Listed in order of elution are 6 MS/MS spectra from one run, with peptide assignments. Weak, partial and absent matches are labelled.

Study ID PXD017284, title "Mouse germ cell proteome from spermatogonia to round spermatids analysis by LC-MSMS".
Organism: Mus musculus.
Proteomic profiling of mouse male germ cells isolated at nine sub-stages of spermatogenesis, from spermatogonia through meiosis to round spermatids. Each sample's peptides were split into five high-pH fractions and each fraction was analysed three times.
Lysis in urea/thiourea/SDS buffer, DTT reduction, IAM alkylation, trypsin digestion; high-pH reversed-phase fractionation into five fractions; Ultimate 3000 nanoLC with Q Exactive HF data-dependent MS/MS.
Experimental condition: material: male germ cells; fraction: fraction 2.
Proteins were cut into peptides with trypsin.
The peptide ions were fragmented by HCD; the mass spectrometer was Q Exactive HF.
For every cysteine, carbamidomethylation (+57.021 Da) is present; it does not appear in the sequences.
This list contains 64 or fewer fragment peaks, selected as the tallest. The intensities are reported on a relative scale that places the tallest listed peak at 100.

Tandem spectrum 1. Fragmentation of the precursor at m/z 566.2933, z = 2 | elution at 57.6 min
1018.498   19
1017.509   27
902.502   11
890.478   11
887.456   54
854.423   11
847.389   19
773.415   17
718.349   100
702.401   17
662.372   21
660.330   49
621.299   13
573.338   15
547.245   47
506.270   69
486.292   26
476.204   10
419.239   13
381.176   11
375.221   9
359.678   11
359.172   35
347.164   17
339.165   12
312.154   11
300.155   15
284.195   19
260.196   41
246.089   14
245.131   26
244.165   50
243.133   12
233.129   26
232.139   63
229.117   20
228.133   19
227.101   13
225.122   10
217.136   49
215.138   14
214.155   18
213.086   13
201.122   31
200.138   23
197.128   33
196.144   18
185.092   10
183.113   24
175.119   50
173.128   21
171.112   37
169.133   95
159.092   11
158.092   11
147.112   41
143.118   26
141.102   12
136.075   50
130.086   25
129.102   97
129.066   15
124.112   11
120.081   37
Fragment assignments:
imm F 120.081
a2 143.118
y1-NH3 158.092
b2 171.112
y1 175.119
b3 284.195
internal GLE 300.155
y6²⁺ 359.678
y3 419.239
y4 506.270
y5 621.299
y6 718.349
y7 847.389
y9 1017.509
Suggested sequence: LGLEPDSPFR at M+1
Match probability: 99%
Chemical formula: C51H79N13O16; Calculated monoisotopic mass: 1129.5768 Da; Matched intensity: 25%; Bonds covered: 8 of 9; Residues the ladder does not order: P8-F9

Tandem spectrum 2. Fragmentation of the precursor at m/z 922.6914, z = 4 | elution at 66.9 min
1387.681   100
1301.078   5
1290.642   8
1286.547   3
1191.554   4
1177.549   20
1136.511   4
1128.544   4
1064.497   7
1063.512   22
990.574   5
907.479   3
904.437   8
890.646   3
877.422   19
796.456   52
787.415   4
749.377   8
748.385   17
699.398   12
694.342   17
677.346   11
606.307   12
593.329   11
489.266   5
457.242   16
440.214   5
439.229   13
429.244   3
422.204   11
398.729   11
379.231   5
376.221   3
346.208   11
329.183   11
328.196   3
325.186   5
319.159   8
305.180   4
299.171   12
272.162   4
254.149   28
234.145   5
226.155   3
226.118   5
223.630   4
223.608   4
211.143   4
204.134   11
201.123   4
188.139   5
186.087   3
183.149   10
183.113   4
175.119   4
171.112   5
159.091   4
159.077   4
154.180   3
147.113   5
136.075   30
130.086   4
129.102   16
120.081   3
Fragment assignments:
y1-H2O 129.102
y1-NH3 130.086
imm Y 136.075
y1 147.113
imm W 159.091
b2-H2O 183.113
b2 201.123
y2 204.134
y3 319.159
internal PPIA 379.231
y8²⁺ 398.729
y5 489.266
internal PPIAVD 593.329
y7 699.398
b7-H2O 787.415
y8 796.456
y23³⁺ 877.422
y9-NH3 907.479
Suggested sequence: LSEPQLHDHNDLGLYGHWQTEEYQPPIAVDGK at M+1
Match probability: 80%

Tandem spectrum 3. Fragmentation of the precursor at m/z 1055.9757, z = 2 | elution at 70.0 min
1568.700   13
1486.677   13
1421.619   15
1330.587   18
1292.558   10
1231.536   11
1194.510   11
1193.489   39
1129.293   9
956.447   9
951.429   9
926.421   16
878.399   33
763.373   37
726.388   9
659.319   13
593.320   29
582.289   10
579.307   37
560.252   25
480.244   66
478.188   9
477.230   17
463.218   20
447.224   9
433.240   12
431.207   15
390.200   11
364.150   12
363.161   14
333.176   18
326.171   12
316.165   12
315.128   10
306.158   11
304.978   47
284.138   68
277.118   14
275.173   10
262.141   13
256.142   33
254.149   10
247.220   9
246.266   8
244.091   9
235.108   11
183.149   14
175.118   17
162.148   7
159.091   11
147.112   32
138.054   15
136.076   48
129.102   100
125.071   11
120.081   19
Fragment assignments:
imm F 120.081
y1-H2O 129.102
y1 147.112
imm W 159.091
y2 275.173
internal PWF 431.207
y4 433.240
internal PWFE 560.252
y6-NH3 659.319
y7 763.373
y8 878.399
y16²⁺ 926.421
y11 1193.489
y12 1292.558
b11-H2O 1330.587
y13 1421.619
y14 1568.700
Suggested sequence: MKPWFEVGEEN[Deamidated]SGWSAQK
Match probability: 99%
Chemical formula: C95H135N23O30S; Calculated monoisotopic mass: 2109.9466 Da; Precursor error: -4.6 ppm; Matched intensity: 37%; Bonds covered: 10 of 17; Residues the ladder does not order: M1-K2, P3-W4, G8-E10, S12-W14, S15-A16

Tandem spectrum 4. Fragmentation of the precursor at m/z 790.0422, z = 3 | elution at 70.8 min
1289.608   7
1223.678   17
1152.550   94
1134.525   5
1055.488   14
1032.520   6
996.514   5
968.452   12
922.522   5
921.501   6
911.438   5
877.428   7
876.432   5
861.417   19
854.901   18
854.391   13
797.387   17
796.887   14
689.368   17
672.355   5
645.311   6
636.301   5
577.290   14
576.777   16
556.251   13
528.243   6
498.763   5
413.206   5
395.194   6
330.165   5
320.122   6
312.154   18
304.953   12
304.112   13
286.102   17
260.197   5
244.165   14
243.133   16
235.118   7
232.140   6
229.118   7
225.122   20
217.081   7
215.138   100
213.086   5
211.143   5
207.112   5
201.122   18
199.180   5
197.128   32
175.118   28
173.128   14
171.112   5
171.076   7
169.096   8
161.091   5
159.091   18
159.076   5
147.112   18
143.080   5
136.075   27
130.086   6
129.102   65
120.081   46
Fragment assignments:
imm F 120.081
imm W 159.091
internal LS-CO 173.128
y1 175.118
internal LS 201.122
a2 215.138
internal TD 217.081
b2-H2O 225.122
internal DI 229.118
internal HP 235.118
b2 243.133
internal STD-H2O 286.102
internal STD 304.112
b3-H2O 312.154
internal DGF 320.122
b3 330.165
b4-H2O 413.206
y11²⁺ 576.777
y12-H2O²⁺ 636.301
y12²⁺ 645.311
y6 689.368
y15²⁺ 796.887
y15²⁺ 13C 797.387
y16²⁺ 854.391
y8 861.417
y18²⁺ 968.452
y10 1055.488
y11 1152.550
y12 1289.608
Suggested sequence: ELSTDIDGFVHPGHGDLSGWAR at M+2
Match probability: 99%
Chemical formula: C104H152N30O34; Calculated monoisotopic mass: 2365.1087 Da; Matched intensity: 61%; Bonds covered: 11 of 21; Residues the ladder does not order: E1-L2, D5-I6, G8-V10, G13-H14, G15-D16, L17-A21

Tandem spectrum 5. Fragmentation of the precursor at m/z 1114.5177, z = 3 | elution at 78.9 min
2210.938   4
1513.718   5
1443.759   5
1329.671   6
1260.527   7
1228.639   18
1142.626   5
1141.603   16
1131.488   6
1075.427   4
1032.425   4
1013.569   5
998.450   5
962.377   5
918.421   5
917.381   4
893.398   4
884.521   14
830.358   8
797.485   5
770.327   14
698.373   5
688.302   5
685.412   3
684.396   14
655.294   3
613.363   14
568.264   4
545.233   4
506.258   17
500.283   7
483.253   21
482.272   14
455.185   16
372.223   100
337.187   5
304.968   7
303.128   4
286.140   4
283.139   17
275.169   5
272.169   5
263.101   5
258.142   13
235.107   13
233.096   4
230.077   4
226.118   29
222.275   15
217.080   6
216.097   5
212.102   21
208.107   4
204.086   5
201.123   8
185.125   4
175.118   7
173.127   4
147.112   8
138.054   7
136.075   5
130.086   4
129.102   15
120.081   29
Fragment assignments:
imm F 120.081
y1-H2O 129.102
y1-NH3 130.086
y1 147.112
internal LS-CO 173.127
internal LA 185.125
internal LS 201.123
internal PN 212.102
internal NT 216.097
internal ES 217.080
internal QP 226.118
a2 235.107
y2-NH3 258.142
b2 263.101
y2 275.169
internal PNA 283.139
internal GDL 286.140
internal SNT 303.128
y3 372.223
internal PNAGD 455.185
y4-H2O 482.272
y4-NH3 483.253
y4 500.283
b5 545.233
y5 613.363
y6 684.396
y7 797.485
b8 830.358
y8 884.521
b9 917.381
y9 1013.569
b10 1032.425
b11 1131.488
y11 1141.603
y12 1228.639
b12 1260.527
y13 1329.671
y14 1443.759
y15-NH3 1513.718
Suggested sequence: DFPNAGDLSDVEFDSSLSNTSGAESLALQPQK at M+2
Match probability: 98%
Chemical formula: C142H219N37O56; Calculated monoisotopic mass: 3338.5426 Da; Matched intensity: 77%; Bonds covered: 20 of 31; Residues the ladder does not order: D1-F2, P3-A5, G6-L8, F13-S18, G22-A23

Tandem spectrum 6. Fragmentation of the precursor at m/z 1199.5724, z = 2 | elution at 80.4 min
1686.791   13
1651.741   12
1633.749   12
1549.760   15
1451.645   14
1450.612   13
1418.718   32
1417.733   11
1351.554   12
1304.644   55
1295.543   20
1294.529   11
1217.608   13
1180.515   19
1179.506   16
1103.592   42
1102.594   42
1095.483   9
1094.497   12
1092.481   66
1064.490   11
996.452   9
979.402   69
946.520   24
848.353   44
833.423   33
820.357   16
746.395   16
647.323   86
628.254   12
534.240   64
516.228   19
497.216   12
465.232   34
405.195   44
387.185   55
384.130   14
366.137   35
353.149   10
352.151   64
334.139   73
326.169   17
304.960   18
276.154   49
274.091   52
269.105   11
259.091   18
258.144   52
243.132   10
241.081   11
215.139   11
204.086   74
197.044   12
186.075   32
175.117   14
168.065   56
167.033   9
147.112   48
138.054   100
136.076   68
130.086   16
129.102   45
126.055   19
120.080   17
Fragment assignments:
y1-H2O 129.102
y1-NH3 130.086
imm Y 136.076
y1 147.112
internal IE-CO 215.139
internal EE-H2O 241.081
internal IE 243.132
y2-H2O 258.144
internal EE 259.091
internal HM 269.105
y2 276.154
b3-H2O 334.139
b3 352.151
internal MDH 384.130
y3-H2O 387.185
y3 405.195
b4 465.232
internal IMDH 497.216
y4-H2O 516.228
y4 534.240
y5 647.323
y6 746.395
a7 820.357
y7 833.423
b7 848.353
y8 946.520
b8 979.402
b18²⁺ 996.452
a9 1064.490
b9 1092.481
y10 1102.594
y10 13C 1103.592
b10 1179.506
b10 13C 1180.515
y11 1217.608
b11 1294.529
b11 13C 1295.543
y12 1304.644
b12 1351.554
y13 1417.733
b13 1450.612
b15-NH3 1633.749
Suggested sequence: TSYIMDHMISN[Deamidated]GVLSVIEEEK at M+2
Match probability: 90%
Chemical formula: C103H166N24O37S2; Calculated monoisotopic mass: 2395.1287 Da; Matched intensity: 70%; Bonds covered: 16 of 20; Residues the ladder does not order: T1-Y3, M5-H7